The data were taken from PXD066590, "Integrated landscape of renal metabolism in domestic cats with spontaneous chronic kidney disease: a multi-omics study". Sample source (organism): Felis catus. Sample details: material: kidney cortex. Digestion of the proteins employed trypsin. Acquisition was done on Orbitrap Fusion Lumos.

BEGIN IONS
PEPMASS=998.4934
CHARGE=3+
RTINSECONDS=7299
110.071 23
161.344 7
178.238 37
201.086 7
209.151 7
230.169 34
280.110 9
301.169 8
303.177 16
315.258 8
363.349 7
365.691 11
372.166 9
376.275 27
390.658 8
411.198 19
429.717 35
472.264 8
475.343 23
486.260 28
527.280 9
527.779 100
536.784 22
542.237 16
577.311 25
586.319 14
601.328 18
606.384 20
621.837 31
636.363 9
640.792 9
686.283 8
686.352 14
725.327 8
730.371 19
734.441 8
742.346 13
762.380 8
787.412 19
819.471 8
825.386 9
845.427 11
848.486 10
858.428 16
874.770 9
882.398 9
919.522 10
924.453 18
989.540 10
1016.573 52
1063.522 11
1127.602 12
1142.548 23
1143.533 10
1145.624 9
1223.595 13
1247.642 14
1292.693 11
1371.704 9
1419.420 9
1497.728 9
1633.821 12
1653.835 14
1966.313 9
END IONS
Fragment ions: y_1 at 376.275 | y_2 at 475.343 | y_3 at 606.384 | y_4 at 734.441 | y_5 at 848.486 | y_6 at 919.522 | y_7 at 1016.573 | y_8 at 1145.624 | y_9 at 1292.693 | y_11++ at 762.380 | y_21+++ at 874.770 | b_3 at 372.166 | b_6 at 742.346 | b_10 at 1142.548 | y_8-H2O at 1127.602 | b_6-NH3 at 725.327 | b_7-H2O at 825.386 | b_8-H2O at 924.453 | PANQ internal at 411.198 | PANQM internal at 542.237 | H immonium at 110.071 | intact tag at 230.169
Candidate: AYHEQLTVAEITNAC(cam)FEPANQMVK(tmt) (prob. 99%)
Chemical formula: C128[13C]4H206N33[15N]O41S2
Theoretical neutral mass: 2992.4626 Da
Error: -1.4 ppm
Cleavages seen: 13 of 23
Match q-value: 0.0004